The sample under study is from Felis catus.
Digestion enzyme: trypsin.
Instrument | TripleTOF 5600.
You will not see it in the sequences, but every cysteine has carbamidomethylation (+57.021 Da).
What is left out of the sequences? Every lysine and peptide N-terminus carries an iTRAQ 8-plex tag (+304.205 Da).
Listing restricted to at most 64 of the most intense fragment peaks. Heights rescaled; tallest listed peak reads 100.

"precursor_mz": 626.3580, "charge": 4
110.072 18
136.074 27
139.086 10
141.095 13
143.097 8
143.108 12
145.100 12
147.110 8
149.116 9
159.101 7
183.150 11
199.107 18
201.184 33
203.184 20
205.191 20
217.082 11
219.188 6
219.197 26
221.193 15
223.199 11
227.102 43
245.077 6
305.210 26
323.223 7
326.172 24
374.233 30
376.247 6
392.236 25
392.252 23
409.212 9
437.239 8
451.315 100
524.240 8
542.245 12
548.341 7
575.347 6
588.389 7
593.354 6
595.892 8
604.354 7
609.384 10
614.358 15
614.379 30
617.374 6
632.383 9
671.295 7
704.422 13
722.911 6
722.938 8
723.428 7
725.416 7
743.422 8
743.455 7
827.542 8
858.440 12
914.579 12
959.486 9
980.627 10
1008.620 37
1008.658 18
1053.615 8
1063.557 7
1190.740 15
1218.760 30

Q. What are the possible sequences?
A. SPSKPLPEVTDEYK
Probability: 0.99

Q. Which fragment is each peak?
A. 136.074 imm(Y), 305.210 intact tag, 326.172 internal PEV, 392.252 b(1), 437.239 internal PLPE, 451.315 y(1), 542.245 internal PEVTD, 548.341 a(3), 614.379 y(2), 722.938 b(8)++, 725.416 y(3)-H2O, 743.422 y(3), 858.440 y(4), 959.486 y(5), 980.627 a(4), 1008.620 b(4), 1218.760 b(6)